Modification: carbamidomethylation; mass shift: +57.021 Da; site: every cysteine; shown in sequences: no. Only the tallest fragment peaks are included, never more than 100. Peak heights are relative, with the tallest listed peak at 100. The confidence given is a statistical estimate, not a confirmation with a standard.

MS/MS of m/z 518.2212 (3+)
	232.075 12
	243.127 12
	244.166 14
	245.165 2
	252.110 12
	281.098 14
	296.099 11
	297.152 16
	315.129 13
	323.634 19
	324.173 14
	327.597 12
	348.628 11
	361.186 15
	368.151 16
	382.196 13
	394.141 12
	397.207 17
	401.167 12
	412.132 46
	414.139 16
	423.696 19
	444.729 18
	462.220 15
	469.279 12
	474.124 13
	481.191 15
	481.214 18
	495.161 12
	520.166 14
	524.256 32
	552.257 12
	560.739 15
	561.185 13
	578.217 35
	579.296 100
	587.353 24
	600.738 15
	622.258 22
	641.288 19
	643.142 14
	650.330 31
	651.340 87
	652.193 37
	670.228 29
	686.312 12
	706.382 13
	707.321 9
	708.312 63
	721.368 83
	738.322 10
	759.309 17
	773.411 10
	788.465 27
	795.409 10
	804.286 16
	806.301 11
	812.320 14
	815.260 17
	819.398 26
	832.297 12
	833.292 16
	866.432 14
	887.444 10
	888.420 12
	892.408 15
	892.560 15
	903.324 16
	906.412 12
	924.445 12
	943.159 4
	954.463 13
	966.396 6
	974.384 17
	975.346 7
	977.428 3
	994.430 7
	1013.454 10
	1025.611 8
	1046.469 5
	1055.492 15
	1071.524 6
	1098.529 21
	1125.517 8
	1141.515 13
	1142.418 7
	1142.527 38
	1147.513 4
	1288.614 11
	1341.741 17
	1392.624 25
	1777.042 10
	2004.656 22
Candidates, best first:
- CNHPCYAAMFGPK - 99%
Modifications: only the fixed ones
Chemical formula: C67H97N19O18S3
Calculated mass: 1551.6421 Da
Share of listed intensity explained: 25%
Cleavages seen: 6 of 12
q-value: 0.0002
Species: Homo sapiens
Observed mass: 1551.642 Da
Residues whose order the peaks leave open: N2-H3, P4-Y6, M9-G11, P12-K13
Explained peaks:
579.296,y5
721.368,y7
412.132,b3
652.193,b5-NH3
650.330,y6
1392.624,y12
815.260,b6-NH3
903.324,b7
804.286,a6
361.186,y7++
244.166,y2
1141.515,y10
832.297,b6

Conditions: The sample was sourced from Homo sapiens. Protein cleavage by trypsin. For these measurements the instrument was timsTOF Pro. The peak lists were processed by MaxQuant, which moves fragments of known charge to their 1+ m/z.